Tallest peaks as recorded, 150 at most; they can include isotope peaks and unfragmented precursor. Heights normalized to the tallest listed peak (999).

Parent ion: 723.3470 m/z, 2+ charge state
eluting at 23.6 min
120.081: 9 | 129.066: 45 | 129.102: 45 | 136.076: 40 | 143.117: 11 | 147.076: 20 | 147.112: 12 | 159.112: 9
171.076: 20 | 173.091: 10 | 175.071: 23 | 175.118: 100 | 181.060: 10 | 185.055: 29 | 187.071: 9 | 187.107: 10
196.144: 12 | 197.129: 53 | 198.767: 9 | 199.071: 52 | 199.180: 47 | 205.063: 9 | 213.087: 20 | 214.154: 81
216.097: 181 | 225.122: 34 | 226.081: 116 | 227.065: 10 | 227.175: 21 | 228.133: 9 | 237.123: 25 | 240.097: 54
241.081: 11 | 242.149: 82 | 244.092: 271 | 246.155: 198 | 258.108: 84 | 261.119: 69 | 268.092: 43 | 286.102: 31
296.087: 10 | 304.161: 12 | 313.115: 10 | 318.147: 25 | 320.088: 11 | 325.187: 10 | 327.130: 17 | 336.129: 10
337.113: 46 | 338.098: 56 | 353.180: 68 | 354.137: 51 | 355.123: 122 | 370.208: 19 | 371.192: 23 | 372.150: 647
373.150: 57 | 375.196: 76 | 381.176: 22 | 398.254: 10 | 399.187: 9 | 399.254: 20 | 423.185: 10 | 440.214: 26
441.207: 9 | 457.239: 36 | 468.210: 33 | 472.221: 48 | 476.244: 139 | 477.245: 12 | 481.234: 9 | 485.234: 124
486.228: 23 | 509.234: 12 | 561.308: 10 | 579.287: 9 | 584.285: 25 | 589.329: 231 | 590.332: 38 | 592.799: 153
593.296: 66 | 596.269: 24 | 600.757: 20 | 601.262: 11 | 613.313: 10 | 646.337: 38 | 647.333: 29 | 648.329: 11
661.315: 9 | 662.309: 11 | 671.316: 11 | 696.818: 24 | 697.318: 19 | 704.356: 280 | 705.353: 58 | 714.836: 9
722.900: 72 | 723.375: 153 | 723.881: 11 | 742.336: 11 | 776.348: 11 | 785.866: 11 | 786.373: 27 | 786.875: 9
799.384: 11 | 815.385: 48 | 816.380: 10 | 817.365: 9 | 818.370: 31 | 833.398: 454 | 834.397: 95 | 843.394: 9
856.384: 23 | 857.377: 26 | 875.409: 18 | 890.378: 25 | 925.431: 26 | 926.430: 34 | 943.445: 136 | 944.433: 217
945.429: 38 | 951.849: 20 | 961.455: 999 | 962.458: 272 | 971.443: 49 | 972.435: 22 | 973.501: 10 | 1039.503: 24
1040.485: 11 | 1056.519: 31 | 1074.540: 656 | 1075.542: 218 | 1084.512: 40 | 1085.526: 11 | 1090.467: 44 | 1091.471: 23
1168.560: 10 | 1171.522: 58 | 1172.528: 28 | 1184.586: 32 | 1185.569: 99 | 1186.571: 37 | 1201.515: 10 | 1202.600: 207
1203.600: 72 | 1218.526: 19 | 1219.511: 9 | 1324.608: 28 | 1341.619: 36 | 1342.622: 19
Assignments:
- 175.118: y1+
- 246.155: y2+
- 375.196: y3+
- 476.244: y4+
- 589.329: y5+
- 704.356: y6+
- 833.398: y7+
- 961.455: y8+
- 481.234: y8++
- 1074.540: y9+
- 1202.600: y10+
- 244.092: b2+
- 372.150: b3+
- 485.234: b4+
- 742.336: b6+
- 815.385: y7-H2O+
- 943.445: y8-H2O+
- 944.433: y8-NH3+
- 472.221: y8-H2O++
- 1056.519: y9-H2O+
- 1184.586: y10-H2O+
- 1185.569: y10-NH3+
- 592.799: y10-H2O++
- 226.081: b2-H2O+
- 227.065: b2-NH3+
- 354.137: b3-H2O+
- 355.123: b3-NH3+
- 468.210: b4-NH3+
- 596.269: b5-NH3+
- 216.097: a2+
- 457.239: a4+
- 714.836: p-NH3++
- 214.154: internal QI-CO
- 240.097: internal EQ-H2O
- 242.149: internal QI
- 258.108: internal EQ
- 353.180: internal EQI-H2O
- 370.208: internal QIQ
- 371.192: internal EQI
- 373.150: b3+ M+1
- 477.245: y4+ M+1
- 590.332: y5+ M+1
- 593.296: y10-H2O++ M+1
- 705.353: y6+ M+1
- 834.397: y7+ M+1
- 945.429: y8-NH3+ M+1
- 962.458: y8+ M+1
- 1075.542: y9+ M+1
- 1186.571: y10-NH3+ M+1
- 1203.600: y10+ M+1
Call: NEQIQEDLTEAR (99%)
Formula: C58H96N18O25; Mass error: +0.0 ppm; Bond coverage: 10 of 11; Order not shown by the fragments: N1-E2

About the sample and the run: Digestion was done with trypsin. The technique used to fragment the peptides was HCD.